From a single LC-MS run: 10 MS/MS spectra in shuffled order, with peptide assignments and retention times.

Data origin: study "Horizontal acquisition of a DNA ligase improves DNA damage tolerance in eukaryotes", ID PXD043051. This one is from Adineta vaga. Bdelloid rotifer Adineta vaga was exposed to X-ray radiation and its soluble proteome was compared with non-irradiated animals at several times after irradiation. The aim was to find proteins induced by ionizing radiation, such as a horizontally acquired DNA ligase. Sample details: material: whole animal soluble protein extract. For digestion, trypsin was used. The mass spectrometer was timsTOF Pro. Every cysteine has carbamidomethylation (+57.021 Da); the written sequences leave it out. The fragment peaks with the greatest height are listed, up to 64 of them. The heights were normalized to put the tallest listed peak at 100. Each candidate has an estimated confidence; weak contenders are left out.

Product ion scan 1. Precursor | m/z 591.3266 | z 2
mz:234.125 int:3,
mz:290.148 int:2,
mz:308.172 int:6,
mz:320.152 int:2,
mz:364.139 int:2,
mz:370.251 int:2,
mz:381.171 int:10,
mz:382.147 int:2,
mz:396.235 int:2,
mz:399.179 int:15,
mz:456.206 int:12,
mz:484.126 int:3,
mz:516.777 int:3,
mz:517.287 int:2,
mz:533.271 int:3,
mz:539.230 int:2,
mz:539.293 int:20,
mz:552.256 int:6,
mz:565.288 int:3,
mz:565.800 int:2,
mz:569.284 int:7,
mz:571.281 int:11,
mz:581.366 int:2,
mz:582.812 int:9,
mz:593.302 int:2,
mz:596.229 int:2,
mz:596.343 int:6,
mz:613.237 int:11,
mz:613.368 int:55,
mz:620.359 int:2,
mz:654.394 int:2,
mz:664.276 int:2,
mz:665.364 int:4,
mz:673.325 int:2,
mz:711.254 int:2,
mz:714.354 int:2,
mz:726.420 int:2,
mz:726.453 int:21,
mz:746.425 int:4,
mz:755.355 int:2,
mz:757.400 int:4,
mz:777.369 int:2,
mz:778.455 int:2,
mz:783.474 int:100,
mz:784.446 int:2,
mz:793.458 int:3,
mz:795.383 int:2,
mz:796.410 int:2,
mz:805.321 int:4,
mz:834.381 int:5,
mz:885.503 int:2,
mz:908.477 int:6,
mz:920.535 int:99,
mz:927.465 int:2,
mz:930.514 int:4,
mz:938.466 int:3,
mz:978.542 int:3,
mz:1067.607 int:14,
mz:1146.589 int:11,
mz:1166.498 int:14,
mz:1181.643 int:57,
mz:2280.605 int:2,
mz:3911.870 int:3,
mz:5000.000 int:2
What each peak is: 613.368 y_5, 726.453 y_6, 783.474 y_7, 920.535 y_8, 1067.607 y_9, 399.179 b_3, 456.206 b_4, 569.284 b_5, 795.383 b_7, 908.477 b_8, 370.251 y_3-17, 596.343 y_5-17, 381.171 b_3-18, 382.147 b_3-17, 552.256 b_5-17, 777.369 b_7-18, 234.125 a_2, 582.812 prec-17^2, 1181.643 prec, 308.172 int. HGL
Rank 1: NFHGLPELVR
Probability: 99%
Alternatives: none in contention
tR = 43.8 min

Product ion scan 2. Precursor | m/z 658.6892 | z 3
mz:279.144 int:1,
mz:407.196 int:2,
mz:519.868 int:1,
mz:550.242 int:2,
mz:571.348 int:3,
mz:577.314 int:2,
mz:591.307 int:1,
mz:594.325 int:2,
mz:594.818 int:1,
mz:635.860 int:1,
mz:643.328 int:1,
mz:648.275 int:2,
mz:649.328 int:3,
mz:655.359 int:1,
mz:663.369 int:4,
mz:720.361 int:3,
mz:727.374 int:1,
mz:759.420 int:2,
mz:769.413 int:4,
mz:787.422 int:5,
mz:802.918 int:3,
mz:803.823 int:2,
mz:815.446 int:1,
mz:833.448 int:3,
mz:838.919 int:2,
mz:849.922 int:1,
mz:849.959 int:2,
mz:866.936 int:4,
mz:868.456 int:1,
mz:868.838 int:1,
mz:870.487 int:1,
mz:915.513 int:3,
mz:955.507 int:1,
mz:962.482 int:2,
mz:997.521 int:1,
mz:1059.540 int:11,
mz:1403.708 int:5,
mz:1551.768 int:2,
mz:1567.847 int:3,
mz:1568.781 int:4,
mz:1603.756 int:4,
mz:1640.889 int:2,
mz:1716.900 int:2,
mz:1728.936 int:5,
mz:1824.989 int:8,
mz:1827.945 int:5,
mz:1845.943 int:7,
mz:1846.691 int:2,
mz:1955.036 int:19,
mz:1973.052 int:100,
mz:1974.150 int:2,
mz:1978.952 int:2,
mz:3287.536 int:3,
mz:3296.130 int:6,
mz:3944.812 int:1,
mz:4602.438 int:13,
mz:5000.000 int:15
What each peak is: 407.196 y_3, 649.328 y_5, 720.361 y_6, 833.448 y_7, 962.482 y_8, 1059.540 y_9, 594.325 y_10^2, 1403.708 y_12, 866.936 y_15^2, 1845.943 y_16, 571.348 b_5, 787.422 b_7, 915.513 b_8, 663.369 b_12^2, 1567.847 b_14, 849.959 b_15^2, 1827.945 b_16, 815.446 y_7-18, 769.413 b_7-18, 759.420 a_7
Rank 1: KLETVSEKPELAIEMEK
Probability: 99%
Alternatives: none in contention
tR = 41.6 min

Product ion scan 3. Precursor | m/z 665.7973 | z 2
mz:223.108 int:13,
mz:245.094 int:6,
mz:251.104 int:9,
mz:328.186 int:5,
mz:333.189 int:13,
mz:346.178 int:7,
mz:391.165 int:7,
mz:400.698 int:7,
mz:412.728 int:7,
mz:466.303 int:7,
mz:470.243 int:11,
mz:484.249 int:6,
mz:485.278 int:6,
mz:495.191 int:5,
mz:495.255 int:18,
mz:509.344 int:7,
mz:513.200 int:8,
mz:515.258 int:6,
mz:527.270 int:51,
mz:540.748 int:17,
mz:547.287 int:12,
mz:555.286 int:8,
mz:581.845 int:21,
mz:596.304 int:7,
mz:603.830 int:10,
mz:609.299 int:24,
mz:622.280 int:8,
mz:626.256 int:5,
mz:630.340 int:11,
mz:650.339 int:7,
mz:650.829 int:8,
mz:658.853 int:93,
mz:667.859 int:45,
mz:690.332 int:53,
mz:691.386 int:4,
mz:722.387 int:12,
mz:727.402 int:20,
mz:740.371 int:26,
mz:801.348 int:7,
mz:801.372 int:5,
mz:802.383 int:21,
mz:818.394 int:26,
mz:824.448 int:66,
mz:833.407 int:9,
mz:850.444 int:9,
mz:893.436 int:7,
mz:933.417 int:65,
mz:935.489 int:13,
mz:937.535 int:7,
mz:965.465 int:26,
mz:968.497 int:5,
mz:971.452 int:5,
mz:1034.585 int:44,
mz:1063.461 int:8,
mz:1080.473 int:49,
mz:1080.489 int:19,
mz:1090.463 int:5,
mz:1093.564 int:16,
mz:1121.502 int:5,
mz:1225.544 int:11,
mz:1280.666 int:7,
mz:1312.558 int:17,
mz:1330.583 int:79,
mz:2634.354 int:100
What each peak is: 333.189 y_3, 527.270 y_5, 690.332 y_6, 818.394 y_7, 933.417 y_8, 1080.489 y_9, 540.748 y_9^2, 622.280 y_10^2, 251.104 b_2, 513.200 b_4, 801.372 y_7-17, 400.698 y_7-18^2, 1063.461 y_9-17, 1225.544 y_10-18, 495.191 b_4-18, 223.108 a_2, 1330.583 prec, 391.165 int. FDQ
Rank 1: SYFDQYGHTGR
Probability: 99%
Alternatives: none in contention
tR = 27.0 min

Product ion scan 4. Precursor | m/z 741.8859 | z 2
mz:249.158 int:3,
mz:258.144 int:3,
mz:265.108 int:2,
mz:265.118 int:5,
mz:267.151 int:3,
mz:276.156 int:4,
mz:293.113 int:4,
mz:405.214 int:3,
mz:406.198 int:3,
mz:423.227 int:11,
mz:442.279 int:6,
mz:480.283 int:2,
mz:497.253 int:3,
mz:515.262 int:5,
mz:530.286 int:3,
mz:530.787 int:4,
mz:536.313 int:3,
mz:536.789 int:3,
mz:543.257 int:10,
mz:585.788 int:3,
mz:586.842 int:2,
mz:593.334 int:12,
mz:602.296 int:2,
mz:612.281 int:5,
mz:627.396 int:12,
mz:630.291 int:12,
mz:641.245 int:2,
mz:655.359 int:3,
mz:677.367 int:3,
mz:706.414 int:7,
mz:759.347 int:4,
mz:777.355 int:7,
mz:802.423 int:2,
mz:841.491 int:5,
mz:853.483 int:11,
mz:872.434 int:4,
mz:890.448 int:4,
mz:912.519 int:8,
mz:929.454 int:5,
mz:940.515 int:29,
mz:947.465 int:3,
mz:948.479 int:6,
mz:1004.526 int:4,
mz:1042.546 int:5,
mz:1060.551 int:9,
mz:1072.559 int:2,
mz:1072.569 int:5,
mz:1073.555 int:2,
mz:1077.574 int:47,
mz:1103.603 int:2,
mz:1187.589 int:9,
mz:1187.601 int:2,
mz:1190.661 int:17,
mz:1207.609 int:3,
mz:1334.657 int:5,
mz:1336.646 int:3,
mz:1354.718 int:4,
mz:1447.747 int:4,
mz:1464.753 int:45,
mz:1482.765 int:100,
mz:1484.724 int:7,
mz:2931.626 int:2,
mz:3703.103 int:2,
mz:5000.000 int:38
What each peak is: 276.156 y_2, 423.227 y_3, 536.313 y_4, 593.334 y_5, 706.414 y_6, 853.483 y_7, 940.515 y_8, 1077.574 y_9, 1190.661 y_10, 677.367 y_11^2, 293.113 b_2, 406.198 b_3, 543.257 b_4, 630.291 b_5, 777.355 b_6, 890.448 b_7, 947.465 b_8, 1060.551 b_9, 530.787 b_9^2, 1207.609 b_10, 1336.646 b_11, 258.144 y_2-18, 405.214 y_3-18, 530.286 y_9-18^2, 612.281 b_5-18, 759.347 b_6-18, 872.434 b_7-18, 929.454 b_8-18, 1042.546 b_9-18, 265.118 a_2, 515.262 a_4, 602.296 a_5, 1482.765 prec
Rank 1: EYIHSFIGLFEK
Probability: 99%
Alternatives: none in contention
tR = 73.1 min

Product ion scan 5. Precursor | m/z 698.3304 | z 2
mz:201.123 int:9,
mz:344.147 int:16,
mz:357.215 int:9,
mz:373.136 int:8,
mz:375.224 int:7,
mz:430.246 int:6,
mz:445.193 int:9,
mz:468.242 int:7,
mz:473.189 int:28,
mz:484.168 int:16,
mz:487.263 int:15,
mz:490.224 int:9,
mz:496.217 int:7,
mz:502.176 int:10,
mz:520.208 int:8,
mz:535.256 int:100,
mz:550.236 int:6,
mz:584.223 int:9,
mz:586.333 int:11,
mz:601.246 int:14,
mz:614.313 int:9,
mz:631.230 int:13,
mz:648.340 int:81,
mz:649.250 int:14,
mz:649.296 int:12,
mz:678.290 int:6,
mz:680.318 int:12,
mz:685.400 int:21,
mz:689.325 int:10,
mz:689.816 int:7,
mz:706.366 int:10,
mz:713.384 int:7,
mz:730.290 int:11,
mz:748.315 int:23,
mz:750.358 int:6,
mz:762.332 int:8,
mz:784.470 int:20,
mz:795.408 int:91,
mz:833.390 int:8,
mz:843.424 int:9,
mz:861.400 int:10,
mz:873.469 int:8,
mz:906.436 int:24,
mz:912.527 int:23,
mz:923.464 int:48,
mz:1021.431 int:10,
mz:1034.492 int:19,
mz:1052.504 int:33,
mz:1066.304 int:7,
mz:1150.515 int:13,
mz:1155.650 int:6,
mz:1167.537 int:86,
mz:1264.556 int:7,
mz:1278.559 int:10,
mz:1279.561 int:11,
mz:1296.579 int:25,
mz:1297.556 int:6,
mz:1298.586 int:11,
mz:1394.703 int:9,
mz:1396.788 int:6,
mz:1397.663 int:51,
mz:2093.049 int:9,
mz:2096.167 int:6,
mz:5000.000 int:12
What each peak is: 375.224 y_3, 535.256 y_4, 648.340 y_5, 795.408 y_6, 923.464 y_7, 1052.504 y_8, 1167.537 y_9, 1296.579 y_10, 344.147 b_3, 473.189 b_4, 601.246 b_5, 748.315 b_6, 861.400 b_7, 1021.431 b_8, 357.215 y_3-18, 906.436 y_7-17, 1034.492 y_8-18, 1150.515 y_9-17, 1278.559 y_10-18, 1279.561 y_10-17, 584.223 b_5-17, 201.123 a_2, 445.193 a_4, 689.325 prec-18^2, 689.816 prec-17^2, 373.136 int. DEQ, 502.176 int. EDEQ, 520.208 int. DEQF, 550.236 int. FICE
Rank 1: VEDEQFICEVK
Probability: 99%
Alternatives: none in contention
tR = 43.2 min

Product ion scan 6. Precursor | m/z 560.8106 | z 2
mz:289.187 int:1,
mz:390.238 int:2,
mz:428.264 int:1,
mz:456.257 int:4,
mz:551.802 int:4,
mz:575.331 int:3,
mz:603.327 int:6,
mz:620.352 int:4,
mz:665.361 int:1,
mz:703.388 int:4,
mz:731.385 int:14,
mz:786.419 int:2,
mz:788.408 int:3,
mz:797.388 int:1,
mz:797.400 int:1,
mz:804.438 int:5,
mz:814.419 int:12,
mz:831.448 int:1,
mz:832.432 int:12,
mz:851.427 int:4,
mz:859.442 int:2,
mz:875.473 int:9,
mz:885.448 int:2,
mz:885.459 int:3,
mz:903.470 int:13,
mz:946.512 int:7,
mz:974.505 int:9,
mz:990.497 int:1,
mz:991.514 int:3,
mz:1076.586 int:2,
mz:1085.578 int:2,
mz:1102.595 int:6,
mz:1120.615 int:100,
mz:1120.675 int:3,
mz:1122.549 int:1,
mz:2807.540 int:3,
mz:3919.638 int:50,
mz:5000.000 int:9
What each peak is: 289.187 y_3, 390.238 y_4, 665.361 y_6, 851.427 y_8, 456.257 b_4, 603.327 b_5, 731.385 b_6, 832.432 b_7, 903.470 b_8, 974.505 b_9, 990.497 y_9-17, 814.419 b_7-18, 885.459 b_8-18, 428.264 a_4, 575.331 a_5, 703.388 a_6, 804.438 a_7, 875.473 a_8, 946.512 a_9, 551.802 prec-18^2, 1120.615 prec
Rank 1: LRGEFQTAAK
Probability: 99%
Alternatives: none in contention
tR = 9.7 min

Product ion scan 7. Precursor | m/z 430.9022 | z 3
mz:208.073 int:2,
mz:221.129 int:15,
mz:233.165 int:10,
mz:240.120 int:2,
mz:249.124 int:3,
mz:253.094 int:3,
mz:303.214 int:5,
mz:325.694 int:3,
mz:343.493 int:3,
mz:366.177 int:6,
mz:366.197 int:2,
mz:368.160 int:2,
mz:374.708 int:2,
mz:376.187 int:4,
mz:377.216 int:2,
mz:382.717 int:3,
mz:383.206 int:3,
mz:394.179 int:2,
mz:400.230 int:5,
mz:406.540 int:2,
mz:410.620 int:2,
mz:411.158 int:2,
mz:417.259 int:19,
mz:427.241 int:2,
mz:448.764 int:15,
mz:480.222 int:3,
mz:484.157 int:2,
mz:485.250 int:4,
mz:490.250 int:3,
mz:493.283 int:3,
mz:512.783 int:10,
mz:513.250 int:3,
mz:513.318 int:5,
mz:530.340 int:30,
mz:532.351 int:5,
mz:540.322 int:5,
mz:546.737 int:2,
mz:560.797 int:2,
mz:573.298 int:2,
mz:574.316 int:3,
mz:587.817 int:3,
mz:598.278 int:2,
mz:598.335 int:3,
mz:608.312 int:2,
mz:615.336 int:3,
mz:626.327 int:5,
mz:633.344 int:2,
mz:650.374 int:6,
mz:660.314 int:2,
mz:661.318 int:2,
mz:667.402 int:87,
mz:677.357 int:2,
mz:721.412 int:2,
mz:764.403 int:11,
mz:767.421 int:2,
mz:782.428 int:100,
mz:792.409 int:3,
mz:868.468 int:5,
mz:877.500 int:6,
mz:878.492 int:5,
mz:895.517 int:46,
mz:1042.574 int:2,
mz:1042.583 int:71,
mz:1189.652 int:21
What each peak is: 303.214 y_2, 417.259 y_3, 530.340 y_4, 667.402 y_5, 782.428 y_6, 895.517 y_7, 1042.583 y_8, 1189.652 y_9, 249.124 b_2, 400.230 y_3-17, 513.318 y_4-17, 650.374 y_5-17, 325.694 y_5-17^2, 382.717 y_6-18^2, 383.206 y_6-17^2, 877.500 y_7-18, 878.492 y_7-17, 221.129 a_2, 253.094 int. DH, 366.177 int. IDH, 376.187 int. FID, 480.222 int. DHIN, 513.250 int. FIDH
Rank 1: TFFIDHINKR
Probability: 99%
Alternatives: none in contention
tR = 31.6 min

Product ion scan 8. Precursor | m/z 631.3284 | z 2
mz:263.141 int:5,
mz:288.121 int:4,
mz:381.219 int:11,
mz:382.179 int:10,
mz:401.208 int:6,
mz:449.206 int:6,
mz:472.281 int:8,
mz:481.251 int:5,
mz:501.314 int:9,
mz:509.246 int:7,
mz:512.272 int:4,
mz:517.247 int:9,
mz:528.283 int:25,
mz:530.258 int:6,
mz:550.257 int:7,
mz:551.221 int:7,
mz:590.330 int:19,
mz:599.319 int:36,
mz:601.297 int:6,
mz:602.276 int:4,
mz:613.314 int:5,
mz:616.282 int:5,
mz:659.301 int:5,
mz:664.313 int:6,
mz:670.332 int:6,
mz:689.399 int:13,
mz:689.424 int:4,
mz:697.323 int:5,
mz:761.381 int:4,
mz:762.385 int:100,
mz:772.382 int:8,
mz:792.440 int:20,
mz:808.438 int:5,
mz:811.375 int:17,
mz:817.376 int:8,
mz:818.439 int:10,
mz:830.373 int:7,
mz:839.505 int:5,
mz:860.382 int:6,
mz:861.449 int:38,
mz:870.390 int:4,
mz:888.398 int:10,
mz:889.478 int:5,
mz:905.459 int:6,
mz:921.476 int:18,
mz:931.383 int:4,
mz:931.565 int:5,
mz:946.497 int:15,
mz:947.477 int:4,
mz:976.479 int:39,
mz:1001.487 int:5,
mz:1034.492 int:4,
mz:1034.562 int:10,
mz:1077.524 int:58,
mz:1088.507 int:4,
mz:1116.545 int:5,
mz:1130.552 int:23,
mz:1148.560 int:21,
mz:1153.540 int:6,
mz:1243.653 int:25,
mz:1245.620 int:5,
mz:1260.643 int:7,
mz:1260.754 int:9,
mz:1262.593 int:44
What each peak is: 381.219 y_3, 528.283 y_4, 599.319 y_5, 762.385 y_6, 861.449 y_7, 976.479 y_8, 1077.524 y_9, 1148.560 y_10, 401.208 b_4, 530.258 y_9-18^2, 1130.552 y_10-18, 263.141 int. VY, 288.121 int. ATD, 382.179 int. YAF, 449.206 int. DVYA
Rank 1: LATDVYAFYAK
Probability: 99%
Alternatives: none in contention
tR = 55.3 min

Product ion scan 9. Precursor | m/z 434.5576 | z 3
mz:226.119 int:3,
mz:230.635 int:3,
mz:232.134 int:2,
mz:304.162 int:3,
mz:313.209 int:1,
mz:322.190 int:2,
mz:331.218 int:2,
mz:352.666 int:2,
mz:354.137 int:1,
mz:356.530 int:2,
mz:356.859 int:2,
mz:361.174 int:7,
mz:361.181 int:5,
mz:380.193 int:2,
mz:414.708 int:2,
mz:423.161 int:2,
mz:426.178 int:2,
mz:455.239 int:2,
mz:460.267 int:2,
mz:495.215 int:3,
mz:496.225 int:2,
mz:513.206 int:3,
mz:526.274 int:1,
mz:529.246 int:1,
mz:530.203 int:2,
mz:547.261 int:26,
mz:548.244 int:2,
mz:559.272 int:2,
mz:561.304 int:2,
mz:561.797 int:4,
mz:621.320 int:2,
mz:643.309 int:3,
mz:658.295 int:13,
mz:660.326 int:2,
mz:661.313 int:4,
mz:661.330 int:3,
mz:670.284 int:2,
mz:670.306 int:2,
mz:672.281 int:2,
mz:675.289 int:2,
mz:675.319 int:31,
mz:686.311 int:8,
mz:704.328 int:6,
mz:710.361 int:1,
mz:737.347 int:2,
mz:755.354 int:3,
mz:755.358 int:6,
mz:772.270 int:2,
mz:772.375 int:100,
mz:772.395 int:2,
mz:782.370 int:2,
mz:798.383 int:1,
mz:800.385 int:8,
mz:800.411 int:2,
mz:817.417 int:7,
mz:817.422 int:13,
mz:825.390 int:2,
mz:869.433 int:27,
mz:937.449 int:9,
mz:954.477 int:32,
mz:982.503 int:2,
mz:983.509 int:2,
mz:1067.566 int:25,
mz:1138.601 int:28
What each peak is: 331.218 y_2, 460.267 y_3, 230.635 y_3^2, 704.328 y_5, 352.666 y_5^2, 817.417 y_6, 954.477 y_7, 1067.566 y_8, 1138.601 y_9, 313.209 y_2-18, 686.311 y_5-18, 800.385 y_6-17, 937.449 y_7-17, 322.190 int. ALH, 380.193 int. HLE
Rank 1: YALHLEDERR
Probability: 99%
Alternatives: none in contention
tR = 20.5 min

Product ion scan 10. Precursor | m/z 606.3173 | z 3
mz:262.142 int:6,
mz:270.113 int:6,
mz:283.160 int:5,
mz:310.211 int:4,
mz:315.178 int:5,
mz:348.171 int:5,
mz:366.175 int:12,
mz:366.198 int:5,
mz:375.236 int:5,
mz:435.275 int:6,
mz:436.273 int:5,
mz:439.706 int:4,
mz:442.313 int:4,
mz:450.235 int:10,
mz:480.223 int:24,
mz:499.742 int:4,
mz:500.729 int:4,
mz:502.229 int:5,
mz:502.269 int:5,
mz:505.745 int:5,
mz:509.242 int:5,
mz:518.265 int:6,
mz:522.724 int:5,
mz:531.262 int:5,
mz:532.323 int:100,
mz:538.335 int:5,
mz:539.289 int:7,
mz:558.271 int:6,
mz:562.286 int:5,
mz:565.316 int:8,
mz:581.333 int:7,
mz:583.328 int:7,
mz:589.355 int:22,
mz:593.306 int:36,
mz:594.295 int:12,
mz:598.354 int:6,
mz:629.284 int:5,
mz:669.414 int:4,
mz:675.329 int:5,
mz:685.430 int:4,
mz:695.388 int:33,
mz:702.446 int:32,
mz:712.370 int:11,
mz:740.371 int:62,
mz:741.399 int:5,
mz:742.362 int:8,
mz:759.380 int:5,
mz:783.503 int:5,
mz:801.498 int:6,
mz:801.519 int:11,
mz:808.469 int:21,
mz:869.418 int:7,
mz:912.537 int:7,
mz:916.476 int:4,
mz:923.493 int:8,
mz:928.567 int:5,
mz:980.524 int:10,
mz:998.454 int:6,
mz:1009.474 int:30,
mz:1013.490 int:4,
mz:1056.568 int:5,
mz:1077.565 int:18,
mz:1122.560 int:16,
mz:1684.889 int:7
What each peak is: 435.275 y_3, 532.323 y_4, 695.388 y_5, 808.469 y_6, 923.493 y_7, 980.524 y_8, 1077.565 y_9, 539.289 y_9^2, 366.175 b_3, 480.223 b_4, 593.306 b_5, 740.371 b_6, 1009.474 b_9, 1122.560 b_10, 1684.889 y_14-17, 348.171 b_3-18
Rank 1: DIHNIFPGDLYPFLR
Probability: 99%
Alternatives: none in contention
tR = 90.0 min